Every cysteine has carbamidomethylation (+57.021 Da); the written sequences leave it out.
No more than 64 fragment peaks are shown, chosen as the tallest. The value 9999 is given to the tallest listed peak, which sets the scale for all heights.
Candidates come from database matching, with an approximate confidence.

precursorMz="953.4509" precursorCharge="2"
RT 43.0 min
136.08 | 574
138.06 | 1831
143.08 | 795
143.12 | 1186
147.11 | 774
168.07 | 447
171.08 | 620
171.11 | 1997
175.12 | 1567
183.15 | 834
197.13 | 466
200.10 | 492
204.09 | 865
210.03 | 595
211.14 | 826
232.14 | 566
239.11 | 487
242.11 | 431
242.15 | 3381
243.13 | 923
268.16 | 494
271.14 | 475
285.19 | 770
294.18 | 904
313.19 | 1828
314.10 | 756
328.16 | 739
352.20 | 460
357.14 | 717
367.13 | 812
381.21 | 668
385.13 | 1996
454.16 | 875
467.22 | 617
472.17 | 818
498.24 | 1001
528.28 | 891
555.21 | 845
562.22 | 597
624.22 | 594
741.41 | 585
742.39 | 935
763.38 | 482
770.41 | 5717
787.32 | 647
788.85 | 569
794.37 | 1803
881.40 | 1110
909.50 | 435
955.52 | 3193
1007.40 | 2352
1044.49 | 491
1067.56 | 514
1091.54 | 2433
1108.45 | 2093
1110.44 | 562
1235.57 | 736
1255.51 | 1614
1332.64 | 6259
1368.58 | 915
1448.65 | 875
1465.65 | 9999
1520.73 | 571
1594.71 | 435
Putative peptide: GIAAQPLFTGYCEHEGR (99%)
Precursor error: +1.7 ppm
Matched intensity: 37%
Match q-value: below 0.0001
Precursor neutral mass: 1904.887 Da
Peak identities: 175.12 is y1; 232.14 is y2; 498.24 is y4; 787.32 is y6; 1007.40 is y8; 1108.45 is y9; 1255.51 is y10; 1465.65 is y12; 171.11 is b2; 242.15 is b3; 313.19 is b4; 788.85 is y13-NH3²⁺; 143.12 is a2; 285.19 is a4; 271.14 is int AAQ; 136.08 is Y immonium

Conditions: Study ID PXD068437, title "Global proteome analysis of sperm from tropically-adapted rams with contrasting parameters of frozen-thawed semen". Material from Ovis aries was analysed. Sample details: strain: hair sheep. The peptides result from digestion with trypsin. Spectra from Q Exactive Plus.